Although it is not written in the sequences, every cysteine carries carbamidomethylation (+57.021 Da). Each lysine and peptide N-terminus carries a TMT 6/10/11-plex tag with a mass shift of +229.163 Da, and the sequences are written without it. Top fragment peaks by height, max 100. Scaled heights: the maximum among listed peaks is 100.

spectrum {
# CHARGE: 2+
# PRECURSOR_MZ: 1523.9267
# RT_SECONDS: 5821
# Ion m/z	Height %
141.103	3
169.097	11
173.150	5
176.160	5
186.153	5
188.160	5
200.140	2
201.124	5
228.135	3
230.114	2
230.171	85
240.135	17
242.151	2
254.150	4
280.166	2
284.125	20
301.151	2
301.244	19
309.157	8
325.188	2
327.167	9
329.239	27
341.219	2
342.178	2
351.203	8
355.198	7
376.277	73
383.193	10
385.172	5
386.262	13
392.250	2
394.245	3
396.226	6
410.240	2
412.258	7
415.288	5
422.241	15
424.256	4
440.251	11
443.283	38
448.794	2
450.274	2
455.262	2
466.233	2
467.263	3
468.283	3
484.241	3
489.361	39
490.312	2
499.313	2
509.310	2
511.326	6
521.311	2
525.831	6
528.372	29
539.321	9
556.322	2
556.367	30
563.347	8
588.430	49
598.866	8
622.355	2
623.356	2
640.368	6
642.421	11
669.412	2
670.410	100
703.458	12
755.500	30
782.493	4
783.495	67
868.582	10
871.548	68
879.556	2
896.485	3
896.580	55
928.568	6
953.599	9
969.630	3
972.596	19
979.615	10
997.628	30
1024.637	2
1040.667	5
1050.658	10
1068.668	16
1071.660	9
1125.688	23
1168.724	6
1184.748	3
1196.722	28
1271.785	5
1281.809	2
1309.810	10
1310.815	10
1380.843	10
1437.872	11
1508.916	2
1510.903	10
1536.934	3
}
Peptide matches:
- VGGINLLTAGALAGVPAASLVTPADVIK - firm
Mods: only the fixed ones
Chemical formula: C133[13C]8H242N32[15N]2O39
Share of listed intensity explained: 85%
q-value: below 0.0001
Observed mass: 3045.839 Da
Residues the ladder does not order: P16-A18, P23-A24
Peak assignments:
  141.10 internal PA-CO
  169.10 internal PA
  200.14 internal IN-CO
  201.12 internal SL
  228.14 internal IN
  230.11 internal TAG
  230.17 whole tag
  240.14 internal PAA
  242.15 internal GAL
  254.15 internal GVP
  284.13 internal PAD
  301.15 internal TAGA
  301.24 a(1)
  325.19 internal AGVP
  327.17 internal PAAS
  329.24 b(1)
  341.22 internal INL
  342.18 internal GGIN
  376.28 y(1)
  383.19 internal PADV
  385.17 internal TPAD
  386.26 b(2)
  415.29 a(3)
  440.25 internal PAASL
  443.28 b(3)
  489.36 y(2)
  528.37 a(4)
  539.32 internal PAASLV
  556.37 b(4)
  588.43 y(3)
  670.41 b(5)
  703.46 y(4)
  755.50 a(6)
  783.50 b(6)
  868.58 a(7)
  871.55 y(6)
  879.56 b(7)-NH3
  896.58 b(7)
  969.63 a(8)
  972.60 y(7)
  979.62 b(8)-H2O
  997.63 b(8)
  1040.67 a(9)
  1050.66 b(9)-H2O
  1068.67 b(9)
  1071.66 y(8)
  1125.69 b(10)
  1168.72 a(11)
  1184.75 y(9)
  1196.72 b(11)
  1271.79 y(10)
  1281.81 a(12)
  1309.81 b(12)
  1310.82 b(12) M+1
  1380.84 b(13)
  1437.87 b(14)
  1510.90 y(13)
  1536.93 b(15)

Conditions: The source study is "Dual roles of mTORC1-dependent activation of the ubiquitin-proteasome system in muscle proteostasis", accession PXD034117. organism=Mus musculus. Sample details: material: skeletal muscle. Protease used: trypsin. The instrument was Q Exactive HF.